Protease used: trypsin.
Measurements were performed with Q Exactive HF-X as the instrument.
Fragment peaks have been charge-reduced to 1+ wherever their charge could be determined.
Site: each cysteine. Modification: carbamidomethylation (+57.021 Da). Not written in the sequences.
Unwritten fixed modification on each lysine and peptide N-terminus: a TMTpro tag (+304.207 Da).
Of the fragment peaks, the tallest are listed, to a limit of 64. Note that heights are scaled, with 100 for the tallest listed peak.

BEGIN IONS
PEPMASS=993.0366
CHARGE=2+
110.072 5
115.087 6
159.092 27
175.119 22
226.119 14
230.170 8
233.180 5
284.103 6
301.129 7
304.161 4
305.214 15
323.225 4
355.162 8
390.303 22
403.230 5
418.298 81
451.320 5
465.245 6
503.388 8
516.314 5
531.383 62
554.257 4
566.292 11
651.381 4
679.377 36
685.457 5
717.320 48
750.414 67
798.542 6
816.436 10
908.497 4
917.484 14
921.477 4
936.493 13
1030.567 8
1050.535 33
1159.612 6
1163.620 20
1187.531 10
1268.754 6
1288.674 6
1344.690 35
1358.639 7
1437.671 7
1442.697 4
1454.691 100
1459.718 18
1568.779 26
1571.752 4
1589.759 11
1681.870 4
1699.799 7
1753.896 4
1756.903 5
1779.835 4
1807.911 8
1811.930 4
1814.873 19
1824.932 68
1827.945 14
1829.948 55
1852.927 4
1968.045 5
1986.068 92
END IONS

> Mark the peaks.
y1 = 175.119; y2 = 304.161; y4 = 554.257; y5 = 717.320; y9 = 1187.531; y12 = 1454.691; b1 = 418.298; b2 = 531.383; b4 = 685.457; b5 = 798.542; b9 = 1268.754; y12-NH3 = 1437.671; a1 = 390.303; a2 = 503.388; whole tag = 305.214

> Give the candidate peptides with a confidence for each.
* LLPGINLQDYSYER - 0.99

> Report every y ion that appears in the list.
y1, y2, y4, y5, y9 and y12.

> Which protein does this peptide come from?
Alpha-2-macroglobulin-like (LOC103050261, A0A9F5JDR1), residues 354 to 367.

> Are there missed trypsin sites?
Zero.

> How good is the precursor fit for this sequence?
The error is -0.2 ppm relative to the theoretical m/z of 993.0368.